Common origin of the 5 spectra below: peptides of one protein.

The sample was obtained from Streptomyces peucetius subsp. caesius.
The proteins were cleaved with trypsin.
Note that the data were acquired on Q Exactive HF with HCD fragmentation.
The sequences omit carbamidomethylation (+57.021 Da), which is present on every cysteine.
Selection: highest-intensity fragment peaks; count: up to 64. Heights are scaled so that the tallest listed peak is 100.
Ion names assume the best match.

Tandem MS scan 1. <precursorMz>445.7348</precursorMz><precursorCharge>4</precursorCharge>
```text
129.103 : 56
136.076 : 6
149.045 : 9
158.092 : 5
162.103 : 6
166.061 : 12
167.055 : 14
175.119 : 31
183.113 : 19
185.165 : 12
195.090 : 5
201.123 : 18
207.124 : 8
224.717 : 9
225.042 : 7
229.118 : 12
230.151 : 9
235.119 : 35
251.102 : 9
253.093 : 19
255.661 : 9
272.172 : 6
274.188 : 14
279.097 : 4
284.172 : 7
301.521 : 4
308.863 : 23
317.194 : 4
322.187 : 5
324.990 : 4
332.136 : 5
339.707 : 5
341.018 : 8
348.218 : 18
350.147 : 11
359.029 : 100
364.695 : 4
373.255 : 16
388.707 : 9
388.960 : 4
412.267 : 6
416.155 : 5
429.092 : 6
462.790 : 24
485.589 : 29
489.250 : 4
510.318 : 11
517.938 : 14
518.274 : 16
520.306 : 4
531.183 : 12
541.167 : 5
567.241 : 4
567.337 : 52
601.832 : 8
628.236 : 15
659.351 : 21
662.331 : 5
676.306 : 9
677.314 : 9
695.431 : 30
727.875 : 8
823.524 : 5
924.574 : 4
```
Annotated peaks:
m/z 175.12: y1
m/z 274.19: y2
m/z 373.26: y3
m/z 510.32: y4
m/z 255.66: y4^2
m/z 567.34: y5
m/z 284.17: y5^2
m/z 695.43: y6
m/z 348.22: y6^2
m/z 823.52: y7
m/z 412.27: y7^2
m/z 924.57: y8
m/z 462.79: y8^2
m/z 308.86: y8^3
m/z 520.31: y9^2
m/z 601.83: y10^2
m/z 659.35: y11^2
m/z 727.88: y12^2
m/z 485.59: y12^3
m/z 517.94: y13^3
m/z 388.71: y13^4
m/z 229.12: b2
m/z 158.09: y1-NH3
m/z 339.71: y6-NH3^2
m/z 201.12: a2
m/z 207.12: internal PH-CO
m/z 230.15: internal TK
m/z 235.12: internal PH
m/z 251.10: internal DY-CO
m/z 253.09: internal HD
m/z 279.10: internal DY
m/z 350.15: internal DPH
m/z 416.16: internal HDY
m/z 531.18: internal HDYD
m/z 628.24: internal PHDYD
m/z 136.08: immonium Y
m/z 388.96: y13^4 isotope
m/z 518.27: y13^3 isotope
Shortlist: {"IDPHDYDTKKGHVVR": "99%"}

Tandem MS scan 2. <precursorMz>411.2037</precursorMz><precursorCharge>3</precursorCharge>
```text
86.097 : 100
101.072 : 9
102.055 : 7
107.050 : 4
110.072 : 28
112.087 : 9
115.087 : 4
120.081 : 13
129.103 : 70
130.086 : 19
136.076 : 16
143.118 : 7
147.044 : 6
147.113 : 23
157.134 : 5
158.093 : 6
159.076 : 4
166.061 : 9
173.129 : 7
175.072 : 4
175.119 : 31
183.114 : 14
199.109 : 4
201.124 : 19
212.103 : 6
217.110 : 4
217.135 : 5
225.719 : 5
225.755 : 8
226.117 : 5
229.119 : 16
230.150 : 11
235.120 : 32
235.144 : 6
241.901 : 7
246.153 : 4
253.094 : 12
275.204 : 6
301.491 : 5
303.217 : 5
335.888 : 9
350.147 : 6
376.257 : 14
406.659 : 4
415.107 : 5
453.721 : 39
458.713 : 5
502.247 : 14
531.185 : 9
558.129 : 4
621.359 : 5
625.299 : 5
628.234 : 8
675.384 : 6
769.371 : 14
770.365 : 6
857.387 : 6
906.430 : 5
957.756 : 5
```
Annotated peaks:
m/z 147.11: y1
m/z 275.20: y2
m/z 376.26: y3
m/z 769.37: y6
m/z 906.43: y7
m/z 453.72: y7^2
m/z 502.25: y8^2
m/z 229.12: b2
m/z 129.10: y1-H2O
m/z 130.09: y1-NH3
m/z 201.12: a2
m/z 230.15: internal TK
m/z 235.12: internal PH
m/z 253.09: internal HD
m/z 350.15: internal DPH
m/z 531.19: internal HDYD
m/z 628.23: internal PHDYD
m/z 86.10: immonium L/I
m/z 110.07: immonium H
m/z 136.08: immonium Y
Shortlist: {"IDPHDYDTKK": "99%"}

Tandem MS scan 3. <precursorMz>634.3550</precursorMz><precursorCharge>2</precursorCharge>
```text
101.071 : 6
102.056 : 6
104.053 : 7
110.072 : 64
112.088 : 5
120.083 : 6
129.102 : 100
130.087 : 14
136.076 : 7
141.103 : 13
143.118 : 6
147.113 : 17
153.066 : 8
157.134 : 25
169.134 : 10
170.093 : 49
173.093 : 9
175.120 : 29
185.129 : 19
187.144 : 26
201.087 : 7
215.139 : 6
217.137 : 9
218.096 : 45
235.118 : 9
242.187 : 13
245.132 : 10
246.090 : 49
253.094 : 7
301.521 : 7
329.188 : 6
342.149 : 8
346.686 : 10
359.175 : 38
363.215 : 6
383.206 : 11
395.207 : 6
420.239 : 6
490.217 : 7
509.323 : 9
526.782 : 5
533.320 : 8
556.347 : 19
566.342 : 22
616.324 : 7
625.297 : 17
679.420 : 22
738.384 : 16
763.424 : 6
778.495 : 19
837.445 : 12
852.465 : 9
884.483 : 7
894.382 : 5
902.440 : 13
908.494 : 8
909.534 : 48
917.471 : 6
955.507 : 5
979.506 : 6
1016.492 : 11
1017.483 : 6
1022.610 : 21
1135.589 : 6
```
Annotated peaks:
m/z 147.11: y1
m/z 509.32: y4
m/z 566.34: y5
m/z 679.42: y6
m/z 778.50: y7
m/z 909.53: y8
m/z 1022.61: y9
m/z 246.09: b2
m/z 359.18: b3
m/z 490.22: b4
m/z 129.10: y1-H2O
m/z 130.09: y1-NH3
m/z 342.15: b3-NH3
m/z 218.10: a2
m/z 363.22: internal PHK
m/z 420.24: internal GPHK
m/z 104.05: immonium M
m/z 110.07: immonium H
Shortlist: {"NMIMVLGPHKK": "99%"}

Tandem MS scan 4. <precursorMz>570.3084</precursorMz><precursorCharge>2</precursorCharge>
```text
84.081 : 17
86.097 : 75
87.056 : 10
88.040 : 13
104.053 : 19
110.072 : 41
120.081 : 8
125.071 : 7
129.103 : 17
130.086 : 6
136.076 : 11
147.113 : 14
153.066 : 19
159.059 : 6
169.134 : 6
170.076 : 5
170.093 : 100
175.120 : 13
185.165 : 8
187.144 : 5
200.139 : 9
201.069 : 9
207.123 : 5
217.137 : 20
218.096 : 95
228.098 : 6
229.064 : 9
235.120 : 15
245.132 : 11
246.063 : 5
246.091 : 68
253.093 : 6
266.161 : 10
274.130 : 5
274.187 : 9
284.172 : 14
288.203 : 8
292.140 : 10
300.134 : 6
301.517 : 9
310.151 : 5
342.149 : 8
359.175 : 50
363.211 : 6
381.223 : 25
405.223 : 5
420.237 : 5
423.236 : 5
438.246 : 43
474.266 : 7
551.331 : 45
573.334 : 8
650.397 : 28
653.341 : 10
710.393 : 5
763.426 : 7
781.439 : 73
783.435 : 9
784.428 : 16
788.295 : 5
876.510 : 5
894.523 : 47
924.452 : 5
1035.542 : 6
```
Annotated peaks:
m/z 147.11: y1
m/z 284.17: y2
m/z 381.22: y3
m/z 438.25: y4
m/z 551.33: y5
m/z 650.40: y6
m/z 781.44: y7
m/z 894.52: y8
m/z 246.09: b2
m/z 359.18: b3
m/z 129.10: y1-H2O
m/z 130.09: y1-NH3
m/z 266.16: y2-H2O
m/z 363.21: y3-H2O
m/z 420.24: y4-H2O
m/z 229.06: b2-NH3
m/z 342.15: b3-NH3
m/z 87.06: a1
m/z 218.10: a2
m/z 207.12: internal PH-CO
m/z 217.14: internal MI-CO
m/z 235.12: internal PH
m/z 245.13: internal MI
m/z 292.14: internal GPH
m/z 405.22: internal LGPH
m/z 84.08: immonium K-NH3
m/z 86.10: immonium L/I
m/z 104.05: immonium M
m/z 110.07: immonium H
Shortlist: {"NMIMVLGPHK": "99%"}

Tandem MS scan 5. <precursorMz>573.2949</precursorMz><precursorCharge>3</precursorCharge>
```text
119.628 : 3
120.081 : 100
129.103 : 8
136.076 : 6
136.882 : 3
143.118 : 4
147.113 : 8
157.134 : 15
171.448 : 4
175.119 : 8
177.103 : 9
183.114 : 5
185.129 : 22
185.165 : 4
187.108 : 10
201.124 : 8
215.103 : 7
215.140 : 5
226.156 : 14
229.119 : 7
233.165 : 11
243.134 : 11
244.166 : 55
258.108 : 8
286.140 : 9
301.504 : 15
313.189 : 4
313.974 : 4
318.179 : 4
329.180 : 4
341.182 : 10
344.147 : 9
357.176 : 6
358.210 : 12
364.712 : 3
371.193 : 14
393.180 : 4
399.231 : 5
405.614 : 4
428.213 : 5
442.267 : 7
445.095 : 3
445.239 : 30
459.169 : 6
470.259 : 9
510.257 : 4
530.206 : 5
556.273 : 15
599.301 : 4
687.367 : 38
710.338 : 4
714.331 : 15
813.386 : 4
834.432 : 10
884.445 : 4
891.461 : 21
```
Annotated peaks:
m/z 147.11: y1
m/z 244.17: y2
m/z 358.21: y3
m/z 445.24: y4
m/z 687.37: y6
m/z 834.43: y7
m/z 891.46: y8
m/z 185.13: b2
m/z 371.19: b4
m/z 470.26: b5
m/z 599.30: b6
m/z 714.33: b7
m/z 884.45: b9
m/z 129.10: y1-H2O
m/z 226.16: y2-H2O
m/z 341.18: y3-NH3
m/z 428.21: y4-NH3
m/z 556.27: y5-H2O
m/z 157.13: a2
m/z 442.27: a5
m/z 187.11: internal DV-CO
m/z 201.12: internal VE-CO
m/z 215.10: internal DV
m/z 215.14: internal IE-CO
m/z 229.12: internal VE
m/z 243.13: internal IE
m/z 258.11: internal AAD
m/z 286.14: internal ADV
m/z 318.18: internal LGF
m/z 344.15: internal DVE
m/z 357.18: internal AADV
m/z 120.08: immonium F
Shortlist: {"LAADVEDLGFIESNPK": "99%"}

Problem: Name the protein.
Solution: Translation initiation factor IF-3 (infC, A0ABY6I2H1).

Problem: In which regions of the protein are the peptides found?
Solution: IDPHDYDTKK (117-126), IDPHDYDTKKGHVVR (117-131), LAADVEDLGFIESNPK (163-178), NMIMVLGPHK (183-192), NMIMVLGPHKK (183-193).

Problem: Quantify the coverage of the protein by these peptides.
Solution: 42 of 232 residues; coverage 18%.